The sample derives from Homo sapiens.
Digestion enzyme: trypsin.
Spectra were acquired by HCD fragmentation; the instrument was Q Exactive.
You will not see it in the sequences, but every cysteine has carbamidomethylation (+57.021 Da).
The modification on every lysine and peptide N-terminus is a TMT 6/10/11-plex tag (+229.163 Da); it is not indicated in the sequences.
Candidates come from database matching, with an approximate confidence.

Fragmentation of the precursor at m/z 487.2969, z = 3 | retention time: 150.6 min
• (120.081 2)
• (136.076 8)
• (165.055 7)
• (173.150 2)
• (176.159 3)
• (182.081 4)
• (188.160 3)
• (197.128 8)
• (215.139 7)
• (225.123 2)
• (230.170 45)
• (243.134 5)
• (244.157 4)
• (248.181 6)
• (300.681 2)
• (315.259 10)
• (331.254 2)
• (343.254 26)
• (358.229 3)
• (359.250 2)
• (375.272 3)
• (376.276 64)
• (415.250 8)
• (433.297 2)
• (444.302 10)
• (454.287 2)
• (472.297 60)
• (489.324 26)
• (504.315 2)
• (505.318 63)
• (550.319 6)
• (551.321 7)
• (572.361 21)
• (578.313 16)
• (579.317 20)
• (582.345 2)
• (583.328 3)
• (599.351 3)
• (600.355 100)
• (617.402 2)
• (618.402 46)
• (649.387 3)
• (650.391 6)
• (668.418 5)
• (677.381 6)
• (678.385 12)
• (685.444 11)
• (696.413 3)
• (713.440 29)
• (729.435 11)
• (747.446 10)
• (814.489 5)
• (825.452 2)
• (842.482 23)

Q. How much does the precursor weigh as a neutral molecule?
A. The m/z less the proton mass (1.00728), all multiplied by 3, is 1458.869 Da.

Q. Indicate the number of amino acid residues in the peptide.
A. It has 8 residues.

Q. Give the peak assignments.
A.
* 215.14 = int LE-CO
* 225.12 = int LE-H2O
* 230.17 = tag ion
* 243.13 = int LE
* 244.16 = y(2)-H2O++
* 315.26 = a(1)
* 343.25 = b(1)
* 359.25 = y(1)-NH3
* 376.28 = y(1)
* 444.30 = a(2)
* 454.29 = b(2)-H2O
* 472.30 = b(2)
* 505.32 = y(2)
* 550.32 = y(7)-H2O++
* 572.36 = a(3)
* 582.35 = b(3)-H2O
* 583.33 = b(3)-NH3
* 600.36 = b(3)
* 618.40 = y(3)
* 685.44 = a(4)
* 696.41 = b(4)-NH3
* 713.44 = b(4)
* 729.44 = y(4)-H2O
* 747.45 = y(4)
* 814.49 = a(5)
* 825.45 = b(5)-NH3
* 842.48 = b(5)

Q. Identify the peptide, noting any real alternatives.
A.
#1 LEQLELEK (prob. 99%)

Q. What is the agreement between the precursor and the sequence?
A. Using the theoretical m/z of 487.2973, one obtains an error of -0.7 ppm.

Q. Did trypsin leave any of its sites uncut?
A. None.